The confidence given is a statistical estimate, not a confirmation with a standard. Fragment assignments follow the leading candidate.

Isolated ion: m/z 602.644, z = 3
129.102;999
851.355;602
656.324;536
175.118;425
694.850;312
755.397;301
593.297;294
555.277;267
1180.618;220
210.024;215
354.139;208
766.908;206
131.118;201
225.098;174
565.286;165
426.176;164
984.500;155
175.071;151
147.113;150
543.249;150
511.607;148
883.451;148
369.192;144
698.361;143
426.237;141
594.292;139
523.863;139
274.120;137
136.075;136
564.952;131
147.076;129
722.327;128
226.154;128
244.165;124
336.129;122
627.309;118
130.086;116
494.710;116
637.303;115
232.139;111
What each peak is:
* 175.118 = y1
* 232.139 = y2
* 274.120 = b2
* 369.192 = y3
* 426.237 = int. PVTQ
* 511.607 = y13+++
* 555.277 = y4
* 564.952 = y14+++
* 565.286 = y14+++ M+1
* 656.324 = y5
* 755.397 = y6
* 766.908 = y13++
* 883.451 = y7
* 984.500 = y8
* 1180.618 = y10
Proposed sequence: IC[+57.0215]HSKPVTQVTWHGR, probability 0.99
Elemental formula: C79H124N26O21S; Calculated mass: 1804.9155 Da; Bonds covered: 11 of 14; From protein: Ribosome biogenesis protein BOP1 (Bop1, P97452); Protein positions: 517-531; Protein's organism: Mus musculus; Neutral mass: 1804.910 Da; Order not fixed by the main ion series: H3-K5, P6-V7

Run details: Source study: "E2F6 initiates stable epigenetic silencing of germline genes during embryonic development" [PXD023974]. The sample originates from Mus musculus. Sample details: strain: E14TG2a embryonic stem cells; material: nuclear extract; genotype: control (no tagged E2F6); treatment: anti-HA immunoprecipitation. Measurements were performed with Q Exactive Plus as the instrument.